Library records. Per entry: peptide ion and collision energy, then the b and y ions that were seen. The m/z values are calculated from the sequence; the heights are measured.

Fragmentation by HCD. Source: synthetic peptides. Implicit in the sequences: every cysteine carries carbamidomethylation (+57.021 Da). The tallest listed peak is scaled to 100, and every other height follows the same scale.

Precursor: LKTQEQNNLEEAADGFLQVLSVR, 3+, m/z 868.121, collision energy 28
(175.119 m/z, 33)(y1+)  (274.187 m/z, 22)(y2+)  (361.219 m/z, 85)(y3+)  (474.303 m/z, 52)(y4+)  (535.285 m/z, 24)(b9++)  (573.372 m/z, 48)(y5+)  (664.328 m/z, 20)(b11++)  (701.430 m/z, 78)(y6+)
(735.365 m/z, 16)(b13++)  (814.515 m/z, 100)(y7+)  (842.437 m/z, 19)(b7+)  (880.963 m/z, 22)(y16++)  (961.583 m/z, 28)(y8+)  (1015.495 m/z, 31)(b18++)  (1018.604 m/z, 84)(y9+)  (1065.029 m/z, 23)(b19++)
(1066.535 m/z, 19)(y19++)  (1069.564 m/z, 28)(b9+)  (1133.631 m/z, 72)(y10+)  (1204.668 m/z, 34)(y11+)  (1275.706 m/z, 24)(y12+)

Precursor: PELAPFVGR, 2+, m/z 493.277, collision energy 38
(175.119 m/z, 35)(y1+)  (227.103 m/z, 100)(b2+)  (232.140 m/z, 7)(y2+)  (288.169 m/z, 6)(y5++)  (331.209 m/z, 5)(y3+)  (340.187 m/z, 32)(b3+)  (411.224 m/z, 5)(b4+)  (478.277 m/z, 9)(y4+)
(575.330 m/z, 86)(y5+)  (646.367 m/z, 48)(y6+)  (759.451 m/z, 63)(y7+)  (888.494 m/z, 42)(y8+)

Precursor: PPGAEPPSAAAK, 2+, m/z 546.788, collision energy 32
(147.113 m/z, 25)(y1+)  (195.113 m/z, 5)(b2+)  (218.150 m/z, 24)(y2+)  (252.134 m/z, 3)(b3+)  (289.187 m/z, 9)(y3+)  (321.184 m/z, 3)(y7++)  (323.171 m/z, 9)(b4+)  (360.224 m/z, 4)(y4+)
(447.256 m/z, 2)(y5+)  (452.214 m/z, 31)(b5+)  (498.261 m/z, 100)(y11++)  (544.309 m/z, 9)(y6+)  (549.267 m/z, 5)(b6+)  (641.362 m/z, 96)(y7+)  (646.320 m/z, 1)(b7+)  (733.352 m/z, 8)(b8+)
(770.404 m/z, 8)(y8+)  (804.389 m/z, 22)(b9+)  (841.441 m/z, 8)(y9+)  (875.426 m/z, 22)(b10+)  (898.463 m/z, 33)(y10+)  (946.463 m/z, 13)(b11+)  (995.516 m/z, 25)(y11+)

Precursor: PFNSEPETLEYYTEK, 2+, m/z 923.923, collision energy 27
(147.113 m/z, 8)(y1+)  (245.128 m/z, 25)(b2+)  (276.155 m/z, 3)(y2+)  (359.171 m/z, 34)(b3+)  (377.203 m/z, 10)(y3+)  (446.203 m/z, 13)(b4+)  (540.266 m/z, 7)(y4+)  (575.246 m/z, 44)(b5+)
(636.803 m/z, 5)(y10++)  (703.330 m/z, 12)(y5+)  (801.341 m/z, 3)(b7+)  (832.372 m/z, 11)(y6+)  (902.389 m/z, 3)(b8+)  (945.456 m/z, 7)(y7+)  (1046.504 m/z, 7)(y8+)  (1144.516 m/z, 4)(b10+)
(1175.547 m/z, 4)(y9+)  (1272.599 m/z, 100)(y10+)  (1401.642 m/z, 6)(y11+)  (1488.674 m/z, 8)(y12+)  (1602.717 m/z, 13)(y13+)

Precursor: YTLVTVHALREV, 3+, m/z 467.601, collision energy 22
(118.086 m/z, 1)(y1+)  (265.118 m/z, 23)(b2+)  (362.709 m/z, 4)(y6++)  (378.202 m/z, 1)(b3+)  (403.230 m/z, 1)(y3+)  (407.727 m/z, 1)(b7++)  (412.243 m/z, 2)(y7++)  (443.245 m/z, 1)(b8++)
(462.767 m/z, 15)(y8++)  (477.271 m/z, 1)(b4+)  (512.301 m/z, 24)(y9++)  (516.314 m/z, 2)(y4+)  (568.843 m/z, 100)(y10++)  (578.318 m/z, 1)(b5+)  (587.351 m/z, 4)(y5+)  (619.367 m/z, 43)(y11++)
(724.410 m/z, 4)(y6+)  (823.478 m/z, 1)(y7+)  (924.526 m/z, 2)(y8+)  (1023.595 m/z, 1)(y9+)

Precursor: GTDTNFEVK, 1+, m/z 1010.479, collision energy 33
(147.113 m/z, 46)(y1+)  (246.181 m/z, 71)(y2+)  (375.151 m/z, 62)(b4+)  (375.224 m/z, 83)(y3+)  (489.194 m/z, 36)(b5+)  (522.292 m/z, 100)(y4+)  (636.262 m/z, 93)(b6+)  (737.383 m/z, 68)(y6+)
(765.305 m/z, 69)(b7+)

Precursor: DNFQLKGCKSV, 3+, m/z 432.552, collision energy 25
(118.086 m/z, 8)(y1+)  (205.118 m/z, 10)(y2+)  (230.077 m/z, 23)(b2+)  (333.213 m/z, 4)(y3+)  (339.684 m/z, 17)(y6++)  (377.146 m/z, 9)(b3+)  (396.226 m/z, 52)(y7++)  (460.255 m/z, 22)(y8++)
(493.244 m/z, 2)(y4+)  (533.789 m/z, 100)(y9++)  (550.265 m/z, 17)(y5+)  (590.811 m/z, 12)(y10++)  (678.360 m/z, 4)(y6+)  (746.383 m/z, 2)(b6+)  (791.444 m/z, 5)(y7+)

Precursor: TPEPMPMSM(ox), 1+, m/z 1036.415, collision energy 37
(166.053 m/z, 9)(y1+)  (199.108 m/z, 44)(b2+)  (328.150 m/z, 29)(b3+)  (384.126 m/z, 20)(y3+)  (425.203 m/z, 16)(b4+)  (481.179 m/z, 100)(y4+)  (556.244 m/z, 6)(b5+)

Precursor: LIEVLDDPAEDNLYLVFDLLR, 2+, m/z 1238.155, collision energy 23
(175.119 m/z, 21)(y1+)  (227.175 m/z, 20)(b2+)  (288.203 m/z, 13)(y2+)  (356.218 m/z, 53)(b3+)  (401.287 m/z, 14)(y3+)  (455.286 m/z, 78)(b4+)  (516.314 m/z, 31)(y4+)  (568.370 m/z, 38)(b5+)
(663.382 m/z, 100)(y5+)  (683.397 m/z, 33)(b6+)  (762.451 m/z, 50)(y6+)  (798.424 m/z, 81)(b7+)  (839.446 m/z, 12)(y14++)  (875.535 m/z, 43)(y7+)  (895.477 m/z, 3)(b8+)  (896.959 m/z, 3)(y15++)
(966.514 m/z, 9)(b9+)  (1011.015 m/z, 9)(y17++)  (1038.598 m/z, 36)(y8+)  (1060.549 m/z, 14)(y18++)  (1095.557 m/z, 12)(b10+)  (1125.070 m/z, 12)(y19++)  (1151.682 m/z, 8)(y9+)  (1210.584 m/z, 6)(b11+)
(1265.725 m/z, 12)(y10+)  (1324.627 m/z, 3)(b12+)  (1380.752 m/z, 19)(y11+)  (1437.711 m/z, 9)(b13+)  (1509.795 m/z, 8)(y12+)  (1580.832 m/z, 5)(y13+)  (1600.774 m/z, 4)(b14+)  (1677.885 m/z, 34)(y14+)
(1713.858 m/z, 3)(b15+)  (1792.912 m/z, 7)(y15+)  (1812.927 m/z, 4)(b16+)  (1907.938 m/z, 8)(y16+)

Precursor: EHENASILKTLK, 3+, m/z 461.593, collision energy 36
(147.113 m/z, 72)(y1+)  (260.197 m/z, 39)(y2+)  (267.109 m/z, 84)(b2+)  (301.715 m/z, 14)(y5++)  (358.257 m/z, 2)(y6++)  (361.245 m/z, 99)(y3+)  (396.151 m/z, 30)(b3+)  (489.340 m/z, 74)(y4+)
(510.194 m/z, 44)(b4+)  (581.231 m/z, 49)(b5+)  (602.424 m/z, 100)(y5+)  (668.263 m/z, 31)(b6+)  (715.508 m/z, 25)(y6+)  (781.348 m/z, 7)(b7+)  (802.540 m/z, 19)(y7+)  (873.577 m/z, 3)(y8+)
(987.620 m/z, 3)(y9+)

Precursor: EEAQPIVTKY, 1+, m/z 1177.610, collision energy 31
(259.092 m/z, 32)(b2+)  (310.176 m/z, 27)(y2+)  (330.130 m/z, 29)(b3+)  (411.224 m/z, 15)(y3+)  (458.188 m/z, 70)(b4+)  (510.292 m/z, 36)(y4+)  (555.241 m/z, 27)(b5+)  (668.325 m/z, 35)(b6+)
(720.429 m/z, 100)(y6+)  (767.393 m/z, 24)(b7+)  (848.488 m/z, 2)(y7+)  (868.441 m/z, 8)(b8+)  (919.525 m/z, 9)(y8+)  (996.536 m/z, 2)(b9+)  (1048.567 m/z, 2)(y9+)

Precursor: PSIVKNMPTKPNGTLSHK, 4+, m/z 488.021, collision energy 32
(147.113 m/z, 23)(y1+)  (185.092 m/z, 34)(b2+)  (284.172 m/z, 10)(y2+)  (298.176 m/z, 21)(b3+)  (320.195 m/z, 10)(b6++)  (371.204 m/z, 8)(y3+)  (385.715 m/z, 6)(b7++)  (393.888 m/z, 12)(y11+++)
(397.245 m/z, 14)(b4+)  (427.230 m/z, 15)(y8++)  (491.277 m/z, 12)(y9++)  (518.280 m/z, 10)(y14+++)  (525.340 m/z, 9)(b5+)  (541.801 m/z, 9)(y10++)  (551.303 m/z, 6)(y15+++)  (588.998 m/z, 9)(y16+++)
(590.328 m/z, 100)(y11++)  (618.008 m/z, 38)(y17+++)  (642.357 m/z, 8)(y6+)  (655.848 m/z, 16)(y12++)  (712.869 m/z, 12)(y13++)  (756.400 m/z, 5)(y7+)  (776.917 m/z, 8)(y14++)  (826.451 m/z, 6)(y15++)
(853.453 m/z, 41)(y8+)

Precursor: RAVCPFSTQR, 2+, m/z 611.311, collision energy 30
(175.119 m/z, 100)(y1+)  (292.652 m/z, 5)(b5++)  (327.214 m/z, 17)(b3+)  (366.187 m/z, 16)(b6++)  (409.703 m/z, 7)(b7++)  (487.245 m/z, 58)(b4+)  (731.366 m/z, 59)(b6+)  (735.378 m/z, 42)(y6+)
(818.398 m/z, 39)(b7+)  (895.409 m/z, 29)(y7+)  (919.445 m/z, 54)(b8+)  (994.477 m/z, 27)(y8+)  (1047.504 m/z, 69)(b9+)  (1065.515 m/z, 96)(y9+)